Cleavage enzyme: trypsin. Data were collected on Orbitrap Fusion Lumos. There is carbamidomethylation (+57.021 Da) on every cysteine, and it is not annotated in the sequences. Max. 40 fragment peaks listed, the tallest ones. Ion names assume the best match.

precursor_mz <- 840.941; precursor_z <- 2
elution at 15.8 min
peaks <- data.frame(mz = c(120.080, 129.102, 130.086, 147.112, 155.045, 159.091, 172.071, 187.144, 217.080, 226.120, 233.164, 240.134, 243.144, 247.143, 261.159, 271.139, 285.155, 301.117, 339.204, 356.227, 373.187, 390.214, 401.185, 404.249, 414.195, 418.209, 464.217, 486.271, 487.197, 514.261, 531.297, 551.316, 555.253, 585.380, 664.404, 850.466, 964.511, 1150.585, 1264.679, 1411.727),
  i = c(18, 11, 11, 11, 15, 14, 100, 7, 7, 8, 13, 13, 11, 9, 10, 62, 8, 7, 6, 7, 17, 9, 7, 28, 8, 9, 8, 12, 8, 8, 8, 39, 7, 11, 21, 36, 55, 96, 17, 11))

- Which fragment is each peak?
  b2 172.07, y10 1150.59, b3 271.14, y9 964.51, y5 551.32, y8 850.47, y4 404.25, y6 664.40, F immonium 120.08, b2-17 155.05, W immonium 159.09, internal FL-28 233.16, a3 243.14, y1 147.11, y1-18 129.10, y1-17 130.09, internal FL 261.16, b4 418.21, internal VF 247.14, a4 390.21, b5-17 514.26, b5 531.30, internal NGEI 414.20, b4-17 401.19

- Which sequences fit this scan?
    GNVFLWNGEIFSGIK (0.99)

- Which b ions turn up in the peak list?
  b2, b3, b4 and b5.